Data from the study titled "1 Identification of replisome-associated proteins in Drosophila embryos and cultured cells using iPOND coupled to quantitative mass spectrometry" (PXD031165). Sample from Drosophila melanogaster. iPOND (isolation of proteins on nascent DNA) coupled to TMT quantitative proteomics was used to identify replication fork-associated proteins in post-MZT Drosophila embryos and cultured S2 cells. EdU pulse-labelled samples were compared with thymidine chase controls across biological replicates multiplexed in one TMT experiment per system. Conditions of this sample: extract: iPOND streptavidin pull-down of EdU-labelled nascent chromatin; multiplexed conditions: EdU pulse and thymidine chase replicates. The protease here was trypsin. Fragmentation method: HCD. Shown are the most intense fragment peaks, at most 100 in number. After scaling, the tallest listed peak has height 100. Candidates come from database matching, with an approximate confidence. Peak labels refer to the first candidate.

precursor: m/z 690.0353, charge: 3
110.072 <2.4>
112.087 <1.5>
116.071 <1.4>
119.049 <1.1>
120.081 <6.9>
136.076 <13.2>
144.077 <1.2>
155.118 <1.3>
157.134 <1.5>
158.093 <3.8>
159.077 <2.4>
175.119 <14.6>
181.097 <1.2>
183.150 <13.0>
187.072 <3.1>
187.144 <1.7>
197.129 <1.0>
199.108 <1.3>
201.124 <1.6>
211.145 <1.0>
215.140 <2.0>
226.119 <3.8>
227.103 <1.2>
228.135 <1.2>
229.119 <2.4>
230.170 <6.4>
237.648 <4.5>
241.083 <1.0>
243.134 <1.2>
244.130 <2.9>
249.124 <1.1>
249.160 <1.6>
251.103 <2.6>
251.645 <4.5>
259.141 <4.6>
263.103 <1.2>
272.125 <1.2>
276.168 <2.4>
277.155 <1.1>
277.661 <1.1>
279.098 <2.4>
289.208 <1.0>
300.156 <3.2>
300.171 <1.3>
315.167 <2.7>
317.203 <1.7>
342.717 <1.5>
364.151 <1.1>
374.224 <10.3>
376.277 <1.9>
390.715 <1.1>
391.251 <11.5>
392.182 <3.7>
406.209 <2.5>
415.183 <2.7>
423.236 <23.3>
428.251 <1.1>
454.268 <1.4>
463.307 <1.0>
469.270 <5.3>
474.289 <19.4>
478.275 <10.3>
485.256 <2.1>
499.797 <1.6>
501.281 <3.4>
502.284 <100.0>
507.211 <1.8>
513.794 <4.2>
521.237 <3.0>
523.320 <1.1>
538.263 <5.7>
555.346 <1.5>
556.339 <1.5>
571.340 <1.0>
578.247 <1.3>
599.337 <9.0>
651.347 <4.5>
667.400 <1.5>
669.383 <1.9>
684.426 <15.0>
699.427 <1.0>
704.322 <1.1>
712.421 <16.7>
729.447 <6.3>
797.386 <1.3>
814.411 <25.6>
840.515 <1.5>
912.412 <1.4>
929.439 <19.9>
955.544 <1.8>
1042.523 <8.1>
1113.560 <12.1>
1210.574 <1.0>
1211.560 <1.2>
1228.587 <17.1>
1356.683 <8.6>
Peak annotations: {"175.12": "y1 +R", "276.17": "y2 +T", "423.24": "y3 +F", "538.26": "y4 +D", "651.35": "y5 +I", "814.41": "y6 +Y", "929.44": "y7 +D", "1042.52": "y8 +L", "1113.56": "y9 +A", "1228.59": "y10 +D", "599.34": "y13^3 +PIK[+229.1629]", "840.52": "b6", "955.54": "b7 +D", "478.28": "b7^2", "513.79": "b8^2 +A", "158.09": "y1-NH3", "259.14": "y2-NH3", "406.21": "y3-NH3", "521.24": "y4-NH3", "797.39": "y6-NH3", "912.41": "y7-NH3", "1210.57": "y10-H2O", "1211.56": "y10-NH3", "469.27": "b7-H2O^2", "300.16": "internal DAL", "364.15": "internal DFT", "392.18": "internal LDY", "415.18": "internal DALD", "507.21": "internal DYID", "112.09": "imm R-NH3", "120.08": "imm F", "136.08": "imm Y", "230.17": "tag ion"}
Suggested sequence: SGQPIK[+229.1629]DALDYIDFTR
ID confidence: very strong
Runners-up: none
Chemical formula: C90[13C]4H147N22[15N]O29 | Precursor error: +0.1 ppm | Share of listed intensity explained: 43% | Backbone bonds with an ion: 11 of 15 | Protein: Spectrin alpha chain (alpha-Spec, P13395) | Organism: Drosophila melanogaster | Measured neutral mass: 2067.084 Da | Order taken from the database: S1-Q3, P4-K6